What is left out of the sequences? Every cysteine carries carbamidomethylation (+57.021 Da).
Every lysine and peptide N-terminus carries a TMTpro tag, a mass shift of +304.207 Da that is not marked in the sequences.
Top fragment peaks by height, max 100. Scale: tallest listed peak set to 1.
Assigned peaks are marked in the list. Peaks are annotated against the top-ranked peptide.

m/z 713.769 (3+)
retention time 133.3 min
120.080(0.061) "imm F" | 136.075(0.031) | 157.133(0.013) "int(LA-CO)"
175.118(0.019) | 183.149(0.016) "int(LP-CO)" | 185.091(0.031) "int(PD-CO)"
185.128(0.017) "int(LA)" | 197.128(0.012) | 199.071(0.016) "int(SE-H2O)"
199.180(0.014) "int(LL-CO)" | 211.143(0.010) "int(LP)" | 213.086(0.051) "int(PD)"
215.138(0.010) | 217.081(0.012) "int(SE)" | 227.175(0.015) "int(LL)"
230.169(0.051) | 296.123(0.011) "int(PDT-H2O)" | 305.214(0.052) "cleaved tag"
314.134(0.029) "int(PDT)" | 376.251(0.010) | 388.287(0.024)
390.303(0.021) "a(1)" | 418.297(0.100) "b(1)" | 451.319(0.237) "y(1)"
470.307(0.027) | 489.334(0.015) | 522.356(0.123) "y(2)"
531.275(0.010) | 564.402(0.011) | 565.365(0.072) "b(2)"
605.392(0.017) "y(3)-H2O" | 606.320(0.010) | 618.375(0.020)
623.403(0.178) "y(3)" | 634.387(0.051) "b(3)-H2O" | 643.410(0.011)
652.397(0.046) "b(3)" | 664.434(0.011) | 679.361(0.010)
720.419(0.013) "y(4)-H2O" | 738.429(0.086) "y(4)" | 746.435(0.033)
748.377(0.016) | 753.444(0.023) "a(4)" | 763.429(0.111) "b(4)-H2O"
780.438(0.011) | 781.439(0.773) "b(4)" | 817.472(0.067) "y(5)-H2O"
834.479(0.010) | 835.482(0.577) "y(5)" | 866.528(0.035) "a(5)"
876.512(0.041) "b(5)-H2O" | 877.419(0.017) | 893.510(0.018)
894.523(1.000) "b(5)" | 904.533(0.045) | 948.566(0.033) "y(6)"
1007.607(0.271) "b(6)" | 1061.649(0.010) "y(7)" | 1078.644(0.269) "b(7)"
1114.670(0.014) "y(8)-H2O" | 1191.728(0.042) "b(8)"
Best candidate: IFSELLALLPDTAK
Confidence: very high, 99%
Not ruled out: none close
PTMs: only the fixed ones
Formula: C88[13C]14H169N17[15N]4O27
Share of listed intensity explained: 91%
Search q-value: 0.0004
Protein: E3 ubiquitin-protein ligase ZNF598 (Znf598, Q80YR4)
Location: 814-827

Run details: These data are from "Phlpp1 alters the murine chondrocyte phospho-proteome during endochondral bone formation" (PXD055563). Sample source (organism): Mus musculus. The proteins were cleaved with trypsin. Instrument used: Orbitrap Fusion Lumos.